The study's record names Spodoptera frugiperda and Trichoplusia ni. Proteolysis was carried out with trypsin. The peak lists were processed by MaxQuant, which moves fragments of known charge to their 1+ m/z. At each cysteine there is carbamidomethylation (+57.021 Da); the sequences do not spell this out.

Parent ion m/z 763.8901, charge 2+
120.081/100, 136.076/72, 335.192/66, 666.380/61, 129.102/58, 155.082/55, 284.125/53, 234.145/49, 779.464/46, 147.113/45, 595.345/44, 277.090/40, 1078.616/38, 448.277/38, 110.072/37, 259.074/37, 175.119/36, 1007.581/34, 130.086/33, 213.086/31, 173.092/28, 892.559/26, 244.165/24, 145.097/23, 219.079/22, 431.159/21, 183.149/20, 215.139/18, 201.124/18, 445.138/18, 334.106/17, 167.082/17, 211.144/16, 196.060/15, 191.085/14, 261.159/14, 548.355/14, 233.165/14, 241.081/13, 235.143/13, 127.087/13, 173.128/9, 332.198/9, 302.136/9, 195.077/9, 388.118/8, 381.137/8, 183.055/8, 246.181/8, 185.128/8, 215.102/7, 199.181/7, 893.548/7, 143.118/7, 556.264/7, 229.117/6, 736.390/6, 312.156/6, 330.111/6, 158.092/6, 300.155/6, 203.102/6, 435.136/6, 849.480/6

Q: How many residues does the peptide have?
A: 14 residues long.

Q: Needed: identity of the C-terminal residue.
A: Lysine (K).

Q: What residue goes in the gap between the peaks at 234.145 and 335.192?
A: The difference is 101.047, which corresponds to threonine (T), residue mass 101.048.

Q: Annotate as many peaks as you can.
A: 147.113 y(1) +K, 234.145 y(2) +S, 335.192 y(3) +T, 448.277 y(4) +L, 595.345 y(5) +F, 666.380 y(6) +A, 779.464 y(7) +L, 892.559 y(8) +L, 1007.581 y(9) +D, 1078.616 y(10) +A, 173.092 b(2) +AT, 302.136 b(3) +E, 129.102 y(1)-H2O, 130.086 y(1)-NH3, 155.082 b(2)-H2O, 284.125 b(3)-H2O, 431.159 b(4)-H2O, 145.097 a(2), 185.128 internal-LA, 191.085 internal-M[+15.9949]A-CO, 201.124 internal-DL-CO, 215.139 internal-LT, 219.079 internal-M[+15.9949]A, 229.117 internal-DL, 233.165 internal-FL-CO, 261.159 internal-FL, 300.155 internal-ADL, 332.198 internal-LAF, 334.106 internal-M[+15.9949]AD, 120.081 F immonium

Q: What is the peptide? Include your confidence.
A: ATEM[+15.9949]ADLLAFLTSK
Match probability: 0.99

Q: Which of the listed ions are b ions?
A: b2 and b3.

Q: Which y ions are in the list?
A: y1, y2, y3, y4, y5, y6, y7, y8, y9 and y10.